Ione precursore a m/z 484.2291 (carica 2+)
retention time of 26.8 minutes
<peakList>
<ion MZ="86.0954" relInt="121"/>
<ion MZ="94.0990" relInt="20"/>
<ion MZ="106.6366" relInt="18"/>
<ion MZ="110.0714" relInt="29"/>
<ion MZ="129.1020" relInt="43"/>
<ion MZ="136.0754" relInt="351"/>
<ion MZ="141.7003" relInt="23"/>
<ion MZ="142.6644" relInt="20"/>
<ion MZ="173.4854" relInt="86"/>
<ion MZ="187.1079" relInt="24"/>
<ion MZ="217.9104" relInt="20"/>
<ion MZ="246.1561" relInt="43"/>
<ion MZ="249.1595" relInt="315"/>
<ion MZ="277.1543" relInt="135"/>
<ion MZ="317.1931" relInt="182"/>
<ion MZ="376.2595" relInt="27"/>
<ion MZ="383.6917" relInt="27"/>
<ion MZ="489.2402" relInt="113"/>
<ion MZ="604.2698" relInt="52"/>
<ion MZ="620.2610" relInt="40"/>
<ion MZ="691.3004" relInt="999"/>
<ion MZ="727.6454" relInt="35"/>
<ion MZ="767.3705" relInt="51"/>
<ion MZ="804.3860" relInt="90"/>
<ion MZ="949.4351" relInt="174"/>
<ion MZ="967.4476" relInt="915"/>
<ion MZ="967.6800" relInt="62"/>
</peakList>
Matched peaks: 246.1561 [y2 +RA] | 317.1931 [y3 +A] | 489.2402 [y5 +GD] | 604.2698 [y6 +D] | 691.3004 [y7 +S] | 804.3860 [y8 +L] | 277.1543 [b2 +YL] | 249.1595 [a2] | 967.4476 [parent] | 86.0954 [immonium L/I] | 136.0754 [immonium Y]
Sequence: YLSDGDARA
ID confidence: 99%
Molecular formula: C40H62N12O16 | Precursor mass error: +3.1 ppm | Share of listed intensity explained: 83% | Backbone bonds with an ion: 6 of 8 | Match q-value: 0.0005 | Protein match: ATPase WRNIP1 (WRNIP1, Q96S55) | Observed mass: 966.444 Da | Residues the ladder does not order: G5-D6, R8-A9

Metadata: Species: Homo sapiens. Recorded for this sample: run type: fraction series; strain: SK-N-MC expressing HLA-A*02:01; material: cells; health: Ewing sarcoma; treatment: untreated; extract: HLA class I peptides (bb7.2 immunoprecipitation); fraction: 9. Undigested sample; no protease applied. Acquisition was done on Orbitrap Fusion.